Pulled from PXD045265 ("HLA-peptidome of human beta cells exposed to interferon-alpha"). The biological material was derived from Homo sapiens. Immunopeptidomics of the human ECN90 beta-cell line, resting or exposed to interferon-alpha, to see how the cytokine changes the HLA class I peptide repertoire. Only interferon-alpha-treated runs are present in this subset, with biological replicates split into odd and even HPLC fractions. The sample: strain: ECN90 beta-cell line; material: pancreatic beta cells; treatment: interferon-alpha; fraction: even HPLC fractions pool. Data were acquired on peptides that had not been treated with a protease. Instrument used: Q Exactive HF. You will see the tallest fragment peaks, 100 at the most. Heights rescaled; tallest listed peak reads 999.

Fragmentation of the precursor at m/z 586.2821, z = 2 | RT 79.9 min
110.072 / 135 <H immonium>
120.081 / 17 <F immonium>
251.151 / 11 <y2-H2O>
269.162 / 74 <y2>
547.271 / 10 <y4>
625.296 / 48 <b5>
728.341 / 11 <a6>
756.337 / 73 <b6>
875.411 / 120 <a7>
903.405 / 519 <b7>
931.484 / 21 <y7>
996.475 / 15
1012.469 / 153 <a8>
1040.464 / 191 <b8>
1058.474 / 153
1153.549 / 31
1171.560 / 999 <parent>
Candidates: {"(-17.03)-QEIRDMFHL": "confident, 99%"}
Modified residues: cyclisation to pyroglutamate on the N-terminus
Formula: C52H78N14O15S
Theoretical neutral mass: 1170.5492 Da
Mass error: +0.4 ppm
Intensity explained: 92%
Bond coverage: 5 of 8
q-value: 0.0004
Protein match: Uridine-cytidine kinase 1 (UCK1, Q9HA47)
Taxon: Homo sapiens
Observed mass: 1170.550 Da
Order taken from the database: Q1-E2, I3-D5